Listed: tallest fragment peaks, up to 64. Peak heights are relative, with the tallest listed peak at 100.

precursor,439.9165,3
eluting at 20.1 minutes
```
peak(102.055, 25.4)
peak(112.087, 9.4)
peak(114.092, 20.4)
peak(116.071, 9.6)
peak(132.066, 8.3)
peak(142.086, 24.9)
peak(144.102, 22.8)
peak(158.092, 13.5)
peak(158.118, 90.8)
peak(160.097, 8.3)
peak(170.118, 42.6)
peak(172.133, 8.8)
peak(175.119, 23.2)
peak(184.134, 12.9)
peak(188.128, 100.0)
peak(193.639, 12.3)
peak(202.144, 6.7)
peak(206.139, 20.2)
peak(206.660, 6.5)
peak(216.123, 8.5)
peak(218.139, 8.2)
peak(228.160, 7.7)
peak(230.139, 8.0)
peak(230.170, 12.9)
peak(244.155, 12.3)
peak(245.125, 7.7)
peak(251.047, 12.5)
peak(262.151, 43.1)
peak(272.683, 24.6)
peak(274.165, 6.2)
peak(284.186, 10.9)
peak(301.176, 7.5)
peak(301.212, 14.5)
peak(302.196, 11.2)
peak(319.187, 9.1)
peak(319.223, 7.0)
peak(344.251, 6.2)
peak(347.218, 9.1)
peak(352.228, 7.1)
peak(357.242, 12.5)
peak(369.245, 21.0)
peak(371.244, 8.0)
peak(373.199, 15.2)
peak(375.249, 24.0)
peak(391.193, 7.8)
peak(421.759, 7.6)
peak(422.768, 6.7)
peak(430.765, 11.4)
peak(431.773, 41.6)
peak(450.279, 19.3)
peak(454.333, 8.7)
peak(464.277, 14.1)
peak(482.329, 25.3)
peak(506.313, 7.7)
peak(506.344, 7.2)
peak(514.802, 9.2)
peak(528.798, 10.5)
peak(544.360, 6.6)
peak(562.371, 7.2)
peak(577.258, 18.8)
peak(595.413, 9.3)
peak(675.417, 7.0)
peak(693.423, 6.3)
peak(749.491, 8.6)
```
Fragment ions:
ion	m/z
y1 +R	175.119
y2 +S	262.151
y3 +E	391.193
y5 +GE	577.258
b1(2+) +[+229.1629]-R	193.639
b4(2+) +LLE	371.244
b6(2+) +GE	464.277
b7(2+) +E	528.798
y1-NH3	158.092
y2-NH3	245.125
b2-NH3	482.329
b3-NH3	595.413
Imm-E	102.055
Imm-R-NH3	112.087
whole tag	230.170
Match: [+229.1629]-RLLEGEESR
Probability correct: 0.99
PTMs: a TMT 6/10/11-plex tag on the N-terminus
Monoisotopic mass: 1316.7251 Da
Intensity explained: 24%
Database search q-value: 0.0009
Neutral mass: 1316.728 Da
Order taken from the database: L2-E4, G5-E6

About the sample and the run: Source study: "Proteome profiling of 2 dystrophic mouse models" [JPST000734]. Organism of origin: Mus musculus. Sample details: strain: C57BL/6 background; material: tibialis anterior muscle; health: mixed: healthy and Duchenne muscular dystrophy models; multiplexed genotypes: wild type, mdx, mdx52 (3 mice each); fraction: IEF fraction 68. The protease here was trypsin. Data were collected with HCD fragmentation on Q Exactive.